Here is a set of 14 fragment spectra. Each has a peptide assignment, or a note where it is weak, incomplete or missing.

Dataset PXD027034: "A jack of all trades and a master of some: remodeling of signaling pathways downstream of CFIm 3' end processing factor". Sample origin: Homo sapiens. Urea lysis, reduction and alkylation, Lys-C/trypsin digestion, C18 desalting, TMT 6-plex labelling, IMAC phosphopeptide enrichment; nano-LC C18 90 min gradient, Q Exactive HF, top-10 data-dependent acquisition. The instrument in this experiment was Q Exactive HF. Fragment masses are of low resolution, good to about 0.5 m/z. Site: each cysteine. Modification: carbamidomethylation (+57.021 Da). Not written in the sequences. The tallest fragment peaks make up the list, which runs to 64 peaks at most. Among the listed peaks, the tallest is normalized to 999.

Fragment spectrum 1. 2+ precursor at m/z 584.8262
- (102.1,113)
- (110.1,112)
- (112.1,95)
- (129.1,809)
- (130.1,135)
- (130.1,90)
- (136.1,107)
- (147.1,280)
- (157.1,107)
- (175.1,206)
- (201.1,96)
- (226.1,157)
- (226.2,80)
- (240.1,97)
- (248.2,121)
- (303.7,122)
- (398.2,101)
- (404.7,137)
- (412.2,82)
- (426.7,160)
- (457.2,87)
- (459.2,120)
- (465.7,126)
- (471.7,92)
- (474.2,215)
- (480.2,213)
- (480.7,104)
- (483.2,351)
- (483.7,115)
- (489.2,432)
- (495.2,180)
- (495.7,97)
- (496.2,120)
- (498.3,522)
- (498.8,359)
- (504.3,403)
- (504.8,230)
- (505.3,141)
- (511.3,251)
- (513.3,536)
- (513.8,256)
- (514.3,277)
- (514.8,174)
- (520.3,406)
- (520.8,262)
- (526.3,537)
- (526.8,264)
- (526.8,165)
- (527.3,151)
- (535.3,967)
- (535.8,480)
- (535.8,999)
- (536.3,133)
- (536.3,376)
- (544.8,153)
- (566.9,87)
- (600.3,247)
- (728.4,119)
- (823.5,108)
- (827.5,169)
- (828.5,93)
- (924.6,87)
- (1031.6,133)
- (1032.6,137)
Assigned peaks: [(147.1, "y_1"), (248.2, "y_2"), (129.1, "y_1-H2O"), (600.3, "y_5-H2O"), (728.4, "y_6-H2O"), (823.5, "b_7-H3PO4"), (924.6, "b_8-H3PO4"), (535.8, "precursor-H3PO4++")]
Likeliest peptide: T(+79.97)KIQLTRTK - 70% or TKIQLT(+79.97)RTK - 15%
Too few site-determining ions to place the modification firmly.

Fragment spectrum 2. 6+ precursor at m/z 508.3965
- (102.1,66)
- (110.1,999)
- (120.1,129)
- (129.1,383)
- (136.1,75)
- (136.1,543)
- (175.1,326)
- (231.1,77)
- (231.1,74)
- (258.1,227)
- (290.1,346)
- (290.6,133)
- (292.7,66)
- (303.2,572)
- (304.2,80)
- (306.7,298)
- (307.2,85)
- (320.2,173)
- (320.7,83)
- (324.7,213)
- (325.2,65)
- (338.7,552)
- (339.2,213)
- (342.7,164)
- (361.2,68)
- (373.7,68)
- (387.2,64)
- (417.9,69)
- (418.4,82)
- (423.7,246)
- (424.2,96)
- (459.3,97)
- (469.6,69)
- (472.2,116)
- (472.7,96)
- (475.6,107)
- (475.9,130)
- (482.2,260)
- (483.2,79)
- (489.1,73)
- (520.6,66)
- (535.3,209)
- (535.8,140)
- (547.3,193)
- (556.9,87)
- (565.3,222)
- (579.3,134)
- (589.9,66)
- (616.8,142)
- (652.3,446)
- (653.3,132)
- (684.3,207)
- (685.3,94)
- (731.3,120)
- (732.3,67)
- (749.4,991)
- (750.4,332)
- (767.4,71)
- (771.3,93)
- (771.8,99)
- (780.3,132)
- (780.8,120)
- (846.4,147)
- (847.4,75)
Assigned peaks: none
Likeliest peptide: unassigned

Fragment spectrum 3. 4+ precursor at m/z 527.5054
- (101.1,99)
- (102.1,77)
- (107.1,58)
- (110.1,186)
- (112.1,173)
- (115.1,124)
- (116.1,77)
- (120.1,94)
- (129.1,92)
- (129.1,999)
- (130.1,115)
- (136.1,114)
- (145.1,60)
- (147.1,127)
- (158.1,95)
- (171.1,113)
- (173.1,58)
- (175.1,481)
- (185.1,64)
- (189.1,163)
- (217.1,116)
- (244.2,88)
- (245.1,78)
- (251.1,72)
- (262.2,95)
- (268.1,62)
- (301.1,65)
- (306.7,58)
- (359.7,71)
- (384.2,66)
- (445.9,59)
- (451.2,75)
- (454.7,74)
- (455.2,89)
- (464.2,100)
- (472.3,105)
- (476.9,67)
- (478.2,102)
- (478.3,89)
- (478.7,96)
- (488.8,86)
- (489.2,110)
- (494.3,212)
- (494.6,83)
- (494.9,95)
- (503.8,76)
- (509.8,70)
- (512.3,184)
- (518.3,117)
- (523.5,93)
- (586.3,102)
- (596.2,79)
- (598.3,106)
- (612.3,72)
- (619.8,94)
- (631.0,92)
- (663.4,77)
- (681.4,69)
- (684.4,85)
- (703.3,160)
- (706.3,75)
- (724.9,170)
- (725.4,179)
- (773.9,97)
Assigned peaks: [(175.1, "y_1"), (129.1, "b_2++"), (158.1, "y_1-NH3"), (598.3, "y_5-H2O"), (725.4, "b_7-H3PO4"), (464.2, "b_9-H3PO4++"), (101.1, "a_1"), (120.1, "Imm-F")]
Likeliest peptide: KKNSST(+79.97)PSDFDFGSVVRR - 35% or KKNSSTPS(+79.97)DFDFGSVVRR - 15% or KKNS(+79.97)STPSDFDFGSVVRR - 15% or KKNSS(+79.97)TPSDFDFGSVVRR - 15%
Too few site-determining ions to place the modification firmly.

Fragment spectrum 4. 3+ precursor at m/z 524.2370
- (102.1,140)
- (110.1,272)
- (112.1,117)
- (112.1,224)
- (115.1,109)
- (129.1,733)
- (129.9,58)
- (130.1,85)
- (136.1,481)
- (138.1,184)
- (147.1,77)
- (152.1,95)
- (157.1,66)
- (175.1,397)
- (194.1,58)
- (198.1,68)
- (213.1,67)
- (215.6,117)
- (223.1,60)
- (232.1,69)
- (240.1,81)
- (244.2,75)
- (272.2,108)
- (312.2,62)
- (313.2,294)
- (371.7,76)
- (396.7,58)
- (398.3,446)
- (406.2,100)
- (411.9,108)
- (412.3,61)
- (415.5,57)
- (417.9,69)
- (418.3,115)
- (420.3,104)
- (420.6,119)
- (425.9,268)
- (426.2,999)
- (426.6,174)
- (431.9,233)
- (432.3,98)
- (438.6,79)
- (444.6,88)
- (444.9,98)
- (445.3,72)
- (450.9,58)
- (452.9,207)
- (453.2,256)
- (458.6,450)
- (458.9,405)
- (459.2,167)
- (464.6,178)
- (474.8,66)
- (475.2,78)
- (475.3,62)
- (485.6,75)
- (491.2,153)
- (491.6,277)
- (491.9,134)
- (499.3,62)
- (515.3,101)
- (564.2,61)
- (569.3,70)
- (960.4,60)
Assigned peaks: [(147.1, "y_1"), (138.1, "y_2++"), (960.4, "y_7"), (564.2, "y_8++"), (244.2, "b_2"), (420.3, "y_3-H2O"), (431.9, "y_7-H3PO4++"), (515.3, "y_8-H3PO4++"), (426.2, "b_4-H2O"), (129.1, "a_1 or y_1-H2O"), (491.6, "precursor-H3PO4+++"), (136.1, "Imm-Y")]
Likeliest peptide: RSTVS(+79.97)LLDT(+79.97)YQK - 65% or RST(+79.97)VSLLDT(+79.97)YQK - 10% or RST(+79.97)VS(+79.97)LLDTYQK - 10%
Too few site-determining ions to place the modification firmly.
Taxon: Homo sapiens

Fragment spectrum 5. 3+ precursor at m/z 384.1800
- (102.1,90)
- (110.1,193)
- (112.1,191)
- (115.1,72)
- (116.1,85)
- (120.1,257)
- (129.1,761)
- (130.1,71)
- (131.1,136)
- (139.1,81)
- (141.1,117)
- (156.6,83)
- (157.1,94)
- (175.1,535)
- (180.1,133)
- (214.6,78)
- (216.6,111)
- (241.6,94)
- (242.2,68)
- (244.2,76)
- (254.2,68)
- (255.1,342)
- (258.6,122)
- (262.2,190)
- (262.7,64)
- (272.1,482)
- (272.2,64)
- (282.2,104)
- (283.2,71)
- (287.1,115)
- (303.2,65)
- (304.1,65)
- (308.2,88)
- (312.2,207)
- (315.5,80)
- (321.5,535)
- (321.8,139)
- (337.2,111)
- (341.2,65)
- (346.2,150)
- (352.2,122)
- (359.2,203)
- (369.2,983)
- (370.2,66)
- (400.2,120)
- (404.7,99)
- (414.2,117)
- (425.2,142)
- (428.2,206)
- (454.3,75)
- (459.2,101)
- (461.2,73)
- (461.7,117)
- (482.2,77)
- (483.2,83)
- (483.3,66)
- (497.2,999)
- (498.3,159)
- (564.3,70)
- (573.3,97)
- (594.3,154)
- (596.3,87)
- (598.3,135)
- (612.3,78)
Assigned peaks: none
Likeliest peptide: unassigned

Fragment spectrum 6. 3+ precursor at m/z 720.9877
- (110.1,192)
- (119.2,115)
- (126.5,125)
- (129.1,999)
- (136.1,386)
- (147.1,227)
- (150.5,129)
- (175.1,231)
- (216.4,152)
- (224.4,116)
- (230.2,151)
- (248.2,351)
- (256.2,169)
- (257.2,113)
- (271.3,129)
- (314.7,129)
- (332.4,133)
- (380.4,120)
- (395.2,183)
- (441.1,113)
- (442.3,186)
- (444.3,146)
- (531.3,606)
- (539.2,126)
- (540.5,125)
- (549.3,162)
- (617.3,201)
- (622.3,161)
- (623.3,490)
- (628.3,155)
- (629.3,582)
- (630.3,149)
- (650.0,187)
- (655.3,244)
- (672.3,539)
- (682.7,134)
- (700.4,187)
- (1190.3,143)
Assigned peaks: none
Likeliest peptide: unknown

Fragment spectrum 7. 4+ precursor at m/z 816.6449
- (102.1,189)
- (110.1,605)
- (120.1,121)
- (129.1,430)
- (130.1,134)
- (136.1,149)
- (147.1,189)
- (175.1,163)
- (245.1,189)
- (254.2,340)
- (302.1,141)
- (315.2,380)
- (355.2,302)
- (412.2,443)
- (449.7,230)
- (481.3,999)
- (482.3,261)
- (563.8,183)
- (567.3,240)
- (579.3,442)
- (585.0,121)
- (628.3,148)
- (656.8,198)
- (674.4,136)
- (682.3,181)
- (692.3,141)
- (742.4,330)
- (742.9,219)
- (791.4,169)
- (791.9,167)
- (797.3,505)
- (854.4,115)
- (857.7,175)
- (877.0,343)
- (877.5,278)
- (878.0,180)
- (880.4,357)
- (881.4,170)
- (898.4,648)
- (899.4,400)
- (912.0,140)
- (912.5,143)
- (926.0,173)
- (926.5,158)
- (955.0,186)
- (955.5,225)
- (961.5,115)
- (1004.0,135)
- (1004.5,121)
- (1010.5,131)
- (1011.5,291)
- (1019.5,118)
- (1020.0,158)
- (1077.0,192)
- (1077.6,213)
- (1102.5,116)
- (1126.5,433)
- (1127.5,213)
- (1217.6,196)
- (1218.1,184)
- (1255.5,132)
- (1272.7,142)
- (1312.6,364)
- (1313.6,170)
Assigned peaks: none
Likeliest peptide: unidentified

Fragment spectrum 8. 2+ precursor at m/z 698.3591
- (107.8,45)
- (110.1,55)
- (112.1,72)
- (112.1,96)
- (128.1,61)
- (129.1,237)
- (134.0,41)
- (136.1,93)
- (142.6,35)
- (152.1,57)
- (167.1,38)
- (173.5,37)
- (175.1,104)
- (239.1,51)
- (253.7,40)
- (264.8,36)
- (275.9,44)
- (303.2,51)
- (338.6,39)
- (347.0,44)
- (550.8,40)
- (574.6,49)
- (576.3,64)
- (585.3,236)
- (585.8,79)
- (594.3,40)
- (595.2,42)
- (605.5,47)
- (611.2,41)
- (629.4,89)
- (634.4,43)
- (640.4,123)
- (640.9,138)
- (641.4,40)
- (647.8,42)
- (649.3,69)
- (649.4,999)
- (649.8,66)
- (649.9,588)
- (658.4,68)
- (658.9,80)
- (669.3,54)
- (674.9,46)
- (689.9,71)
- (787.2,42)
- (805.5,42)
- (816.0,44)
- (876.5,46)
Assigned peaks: none
Likeliest peptide: none found

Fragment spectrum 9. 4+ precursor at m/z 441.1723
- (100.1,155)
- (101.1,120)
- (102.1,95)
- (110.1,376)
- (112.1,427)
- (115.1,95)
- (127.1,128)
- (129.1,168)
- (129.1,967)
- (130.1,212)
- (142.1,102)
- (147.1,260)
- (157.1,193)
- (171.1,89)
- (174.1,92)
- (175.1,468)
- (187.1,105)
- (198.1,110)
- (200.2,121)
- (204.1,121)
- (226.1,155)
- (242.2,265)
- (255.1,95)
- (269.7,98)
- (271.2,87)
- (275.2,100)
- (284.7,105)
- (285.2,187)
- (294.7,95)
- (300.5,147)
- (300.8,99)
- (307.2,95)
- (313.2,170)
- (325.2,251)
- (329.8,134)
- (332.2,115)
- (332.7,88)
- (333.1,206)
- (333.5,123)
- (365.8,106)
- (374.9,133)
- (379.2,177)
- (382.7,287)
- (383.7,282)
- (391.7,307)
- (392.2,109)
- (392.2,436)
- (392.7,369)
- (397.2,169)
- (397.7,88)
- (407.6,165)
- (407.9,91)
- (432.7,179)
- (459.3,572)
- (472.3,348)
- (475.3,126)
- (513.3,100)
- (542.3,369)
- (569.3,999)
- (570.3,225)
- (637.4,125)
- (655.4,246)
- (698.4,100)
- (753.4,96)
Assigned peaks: none
Likeliest peptide: unidentified

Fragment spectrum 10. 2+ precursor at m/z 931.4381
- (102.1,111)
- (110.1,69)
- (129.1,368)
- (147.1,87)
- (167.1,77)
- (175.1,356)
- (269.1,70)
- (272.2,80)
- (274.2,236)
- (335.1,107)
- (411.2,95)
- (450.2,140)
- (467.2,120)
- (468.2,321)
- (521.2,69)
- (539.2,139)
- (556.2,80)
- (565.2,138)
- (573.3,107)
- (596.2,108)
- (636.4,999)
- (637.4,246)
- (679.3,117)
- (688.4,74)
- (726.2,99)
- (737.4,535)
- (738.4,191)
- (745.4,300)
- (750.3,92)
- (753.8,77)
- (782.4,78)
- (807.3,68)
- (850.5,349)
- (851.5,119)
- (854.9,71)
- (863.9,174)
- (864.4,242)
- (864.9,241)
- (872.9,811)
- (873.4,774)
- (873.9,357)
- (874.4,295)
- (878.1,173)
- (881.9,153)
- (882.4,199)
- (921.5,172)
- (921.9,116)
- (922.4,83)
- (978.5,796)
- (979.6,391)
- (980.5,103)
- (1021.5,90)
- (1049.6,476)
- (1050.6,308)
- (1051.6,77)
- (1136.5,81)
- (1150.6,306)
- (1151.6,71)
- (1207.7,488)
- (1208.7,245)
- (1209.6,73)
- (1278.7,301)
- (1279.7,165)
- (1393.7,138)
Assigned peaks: [(175.1, "y_1"), (274.2, "y_2"), (411.2, "y_3"), (539.2, "y_4"), (636.4, "y_5"), (737.4, "y_6"), (850.5, "y_7"), (921.5, "y_8"), (978.5, "y_9"), (1049.6, "y_10"), (1150.6, "y_11"), (1207.7, "y_12"), (1278.7, "y_13"), (1393.7, "y_14"), (468.2, "b_4"), (521.2, "y_4-H2O"), (688.4, "y_14-H2O++"), (782.4, "y_16-H3PO4++"), (269.1, "b_3-H3PO4"), (450.2, "b_4-H2O"), (565.2, "b_5-H2O"), (556.2, "b_6-H3PO4"), (745.4, "b_16-H3PO4++"), (881.9, "precursor-H3PO4++"), (921.9, "precursor-H2O++"), (110.1, "Imm-H"), (637.4, "y_5 13C"), (738.4, "y_6 13C"), (851.5, "y_7 13C"), (979.6, "y_9 13C"), (1050.6, "y_10 13C"), (1151.6, "y_11 13C"), (1208.7, "y_12 13C"), (1279.7, "y_13 13C")]
Likeliest peptide: QAS(+79.97)TDAGTAGALTPQHVR via the M+1 peak - 90%
Share of listed intensity explained: 62%; Cleavages seen: 14 of 17; Order not shown by the fragments: Q1-T4

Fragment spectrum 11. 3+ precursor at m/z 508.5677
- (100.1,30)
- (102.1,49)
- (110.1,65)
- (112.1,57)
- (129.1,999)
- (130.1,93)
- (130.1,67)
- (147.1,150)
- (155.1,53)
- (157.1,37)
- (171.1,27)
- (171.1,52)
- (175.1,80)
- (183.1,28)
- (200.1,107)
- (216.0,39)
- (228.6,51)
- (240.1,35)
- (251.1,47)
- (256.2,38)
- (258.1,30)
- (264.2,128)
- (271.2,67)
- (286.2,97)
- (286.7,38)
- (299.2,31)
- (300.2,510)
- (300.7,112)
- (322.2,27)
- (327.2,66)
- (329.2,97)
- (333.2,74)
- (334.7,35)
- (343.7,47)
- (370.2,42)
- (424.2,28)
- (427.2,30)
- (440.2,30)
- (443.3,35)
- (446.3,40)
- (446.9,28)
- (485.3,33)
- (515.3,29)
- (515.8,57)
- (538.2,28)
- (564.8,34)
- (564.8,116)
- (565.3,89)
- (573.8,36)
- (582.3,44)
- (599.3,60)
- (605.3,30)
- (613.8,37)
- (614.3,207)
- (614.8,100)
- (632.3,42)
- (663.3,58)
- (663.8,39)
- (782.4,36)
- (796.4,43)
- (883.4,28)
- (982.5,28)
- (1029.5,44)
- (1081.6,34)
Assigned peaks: [(147.1, "y_1"), (200.1, "y_2-H2O"), (443.3, "y_9-H3PO4++"), (240.1, "b_2-NH3"), (286.2, "a_3"), (129.1, "y_1-H2O or b_2++"), (110.1, "Imm-H")]
Likeliest peptide: KKGLNSGDHS(+79.97)DSAK - 45% or KKGLNS(+79.97)GDHSDSAK - 30% or KKGLNSGDHSDS(+79.97)AK - 25%
Too few site-determining ions to place the modification firmly.
Taxon: Homo sapiens

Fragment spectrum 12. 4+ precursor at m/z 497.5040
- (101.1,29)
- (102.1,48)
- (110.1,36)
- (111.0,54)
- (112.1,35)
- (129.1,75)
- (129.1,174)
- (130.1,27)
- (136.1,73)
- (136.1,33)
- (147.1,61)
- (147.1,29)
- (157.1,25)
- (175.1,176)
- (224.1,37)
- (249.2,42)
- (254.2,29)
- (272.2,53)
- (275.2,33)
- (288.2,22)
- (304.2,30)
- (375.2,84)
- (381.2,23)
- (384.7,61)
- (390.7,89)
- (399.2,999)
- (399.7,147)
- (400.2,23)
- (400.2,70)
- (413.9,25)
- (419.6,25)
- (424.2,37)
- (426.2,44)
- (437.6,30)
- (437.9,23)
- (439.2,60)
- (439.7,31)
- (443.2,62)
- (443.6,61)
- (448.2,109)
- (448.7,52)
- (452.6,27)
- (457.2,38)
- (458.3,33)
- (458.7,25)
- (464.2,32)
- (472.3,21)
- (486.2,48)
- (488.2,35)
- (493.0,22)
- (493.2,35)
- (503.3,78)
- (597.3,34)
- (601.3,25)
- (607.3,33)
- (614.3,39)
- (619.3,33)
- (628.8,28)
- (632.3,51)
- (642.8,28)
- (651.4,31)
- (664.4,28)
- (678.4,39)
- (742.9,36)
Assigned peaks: none
Likeliest peptide: not identified

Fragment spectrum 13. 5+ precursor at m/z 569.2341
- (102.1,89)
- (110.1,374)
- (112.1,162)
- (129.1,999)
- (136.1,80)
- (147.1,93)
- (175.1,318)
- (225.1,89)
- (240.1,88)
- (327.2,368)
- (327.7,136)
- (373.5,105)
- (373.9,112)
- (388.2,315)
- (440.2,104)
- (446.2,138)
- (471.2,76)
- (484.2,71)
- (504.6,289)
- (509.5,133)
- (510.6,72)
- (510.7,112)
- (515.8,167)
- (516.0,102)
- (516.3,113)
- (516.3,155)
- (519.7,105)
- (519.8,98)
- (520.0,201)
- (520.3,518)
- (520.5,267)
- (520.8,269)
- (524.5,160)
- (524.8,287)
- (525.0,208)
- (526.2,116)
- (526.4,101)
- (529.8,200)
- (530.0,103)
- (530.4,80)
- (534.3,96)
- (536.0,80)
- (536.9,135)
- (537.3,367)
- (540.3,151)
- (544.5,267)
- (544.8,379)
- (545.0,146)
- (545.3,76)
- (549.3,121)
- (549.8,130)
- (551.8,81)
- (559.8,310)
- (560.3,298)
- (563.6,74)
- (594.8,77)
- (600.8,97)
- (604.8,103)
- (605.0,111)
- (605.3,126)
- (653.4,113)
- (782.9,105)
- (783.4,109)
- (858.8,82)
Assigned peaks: none
Likeliest peptide: no confident match

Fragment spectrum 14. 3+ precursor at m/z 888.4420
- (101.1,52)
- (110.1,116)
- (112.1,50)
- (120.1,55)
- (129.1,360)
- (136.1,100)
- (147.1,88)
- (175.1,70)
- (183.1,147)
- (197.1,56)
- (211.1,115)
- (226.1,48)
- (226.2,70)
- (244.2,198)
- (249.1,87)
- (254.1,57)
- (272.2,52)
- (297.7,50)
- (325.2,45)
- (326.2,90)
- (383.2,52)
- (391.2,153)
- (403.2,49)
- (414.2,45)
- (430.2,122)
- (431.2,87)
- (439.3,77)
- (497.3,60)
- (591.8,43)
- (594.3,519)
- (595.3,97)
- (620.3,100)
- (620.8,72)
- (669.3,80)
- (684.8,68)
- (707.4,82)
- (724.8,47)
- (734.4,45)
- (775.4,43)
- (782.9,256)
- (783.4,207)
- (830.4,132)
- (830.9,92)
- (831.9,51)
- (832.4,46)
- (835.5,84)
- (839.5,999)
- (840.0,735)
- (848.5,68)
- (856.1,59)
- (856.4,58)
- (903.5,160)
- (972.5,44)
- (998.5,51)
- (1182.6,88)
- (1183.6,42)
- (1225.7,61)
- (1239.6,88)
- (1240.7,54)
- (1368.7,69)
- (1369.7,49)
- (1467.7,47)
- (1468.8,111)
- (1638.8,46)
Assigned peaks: none
Likeliest peptide: unassigned